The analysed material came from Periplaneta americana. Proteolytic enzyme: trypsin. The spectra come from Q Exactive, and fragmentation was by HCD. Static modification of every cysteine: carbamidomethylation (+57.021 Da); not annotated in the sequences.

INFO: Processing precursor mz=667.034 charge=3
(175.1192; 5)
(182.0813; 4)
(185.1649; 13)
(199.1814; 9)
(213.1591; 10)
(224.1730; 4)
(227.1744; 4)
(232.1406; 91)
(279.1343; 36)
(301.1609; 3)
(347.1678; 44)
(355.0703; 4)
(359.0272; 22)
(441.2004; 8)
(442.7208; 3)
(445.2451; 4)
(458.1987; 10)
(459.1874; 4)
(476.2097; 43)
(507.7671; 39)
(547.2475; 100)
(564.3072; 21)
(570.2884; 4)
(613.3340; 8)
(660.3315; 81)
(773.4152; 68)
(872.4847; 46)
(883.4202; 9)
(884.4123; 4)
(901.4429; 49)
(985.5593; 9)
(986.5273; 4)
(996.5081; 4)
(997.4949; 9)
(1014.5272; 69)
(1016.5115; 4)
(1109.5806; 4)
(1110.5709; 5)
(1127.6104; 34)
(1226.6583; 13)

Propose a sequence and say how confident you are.
FPLSPASSNLLVLLAEN[Deamidated]GR
Est. probability: 99%
Competing matches: none

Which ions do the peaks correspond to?
175.1192 is y1; 232.1406 is y2; 347.1678 is y3; 476.2097 is y4; 547.2475 is y5; 660.3315 is y6; 773.4152 is y7; 872.4847 is y8; 985.5593 is y9; 445.2451 is b4; 613.3340 is b6; 901.4429 is b9; 1014.5272 is b10; 1127.6104 is b11; 458.1987 is y4-H2O; 459.1874 is y4-NH3; 884.4123 is b9-NH3; 996.5081 is b10-H2O; 997.4949 is b10-NH3; 986.5273 is a10; 185.1649 is int(LV-CO); 199.1814 is int(LL-CO); 213.1591 is int(LV); 227.1744 is int(LL); 570.2884 is int(PASSNL)

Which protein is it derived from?
Oligomycin sensitivity conferral protein (ANN_24595, A0ABQ8S3U2), residues 80 to 98.

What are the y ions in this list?
y1, y2, y3, y4, y5, y6, y7, y8 and y9.

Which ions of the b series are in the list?
b4, b6, b9, b10 and b11.